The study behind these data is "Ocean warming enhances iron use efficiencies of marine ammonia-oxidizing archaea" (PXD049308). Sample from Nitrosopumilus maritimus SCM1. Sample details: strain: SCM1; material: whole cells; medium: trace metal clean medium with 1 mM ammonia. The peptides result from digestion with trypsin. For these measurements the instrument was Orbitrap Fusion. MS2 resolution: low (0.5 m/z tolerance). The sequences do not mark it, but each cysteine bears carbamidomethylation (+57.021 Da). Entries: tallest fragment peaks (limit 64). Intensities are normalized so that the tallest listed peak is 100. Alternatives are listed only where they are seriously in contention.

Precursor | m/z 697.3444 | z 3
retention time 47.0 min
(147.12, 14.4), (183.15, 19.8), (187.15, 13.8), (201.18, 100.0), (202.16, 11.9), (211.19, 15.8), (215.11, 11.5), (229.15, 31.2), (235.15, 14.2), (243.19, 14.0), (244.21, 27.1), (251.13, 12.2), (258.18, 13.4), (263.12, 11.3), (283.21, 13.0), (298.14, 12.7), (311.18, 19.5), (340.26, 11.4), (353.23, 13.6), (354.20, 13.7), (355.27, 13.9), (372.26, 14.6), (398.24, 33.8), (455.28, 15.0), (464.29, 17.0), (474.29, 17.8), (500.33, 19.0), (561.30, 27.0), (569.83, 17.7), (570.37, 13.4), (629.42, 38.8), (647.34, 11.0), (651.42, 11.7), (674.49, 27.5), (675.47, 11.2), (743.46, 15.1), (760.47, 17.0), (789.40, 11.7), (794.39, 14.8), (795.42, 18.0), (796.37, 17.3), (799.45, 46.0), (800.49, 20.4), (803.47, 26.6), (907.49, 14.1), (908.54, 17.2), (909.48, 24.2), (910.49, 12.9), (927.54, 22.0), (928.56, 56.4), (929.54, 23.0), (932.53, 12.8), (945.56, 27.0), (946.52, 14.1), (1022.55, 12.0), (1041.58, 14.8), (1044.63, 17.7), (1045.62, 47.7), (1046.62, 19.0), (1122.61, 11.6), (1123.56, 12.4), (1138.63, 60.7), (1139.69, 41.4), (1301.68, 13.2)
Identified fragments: 147.12 = y(1), 244.21 = y(2), 372.26 = y(3), 500.33 = y(4), 629.42 = y(5), 799.45 = y(7), 928.56 = y(8), 1041.58 = y(9), 1138.63 = y(10), 569.83 = y(10)^2, 1301.68 = y(11), 651.42 = y(11)^2, 229.15 = b(2), 789.40 = b(6), 355.27 = y(3)-NH3, 211.19 = b(2)-H2O, 298.14 = b(3)-H2O, 201.18 = a(2), 800.49 = y(7) M+1, 929.54 = y(8) M+1, 1139.69 = y(10) M+1
Suggested sequence: DISYFYYPLEGIEQQPK
Est. probability: 99%
Molecular formula: C99H140N20O30
Calculated mass: 2089.0044 Da
Precursor mass error: +3.3 ppm
Cleavages seen: 11 of 16
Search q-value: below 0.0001
Protein: UDP-glucose/GDP-mannose dehydrogenase (Nmar_0094, A9A133)
Protein positions: 141-157
Species: Nitrosopumilus maritimus
Precursor neutral mass: 2089.011 Da
Order taken from the database: D1-I2, S3-Y6, G11-I12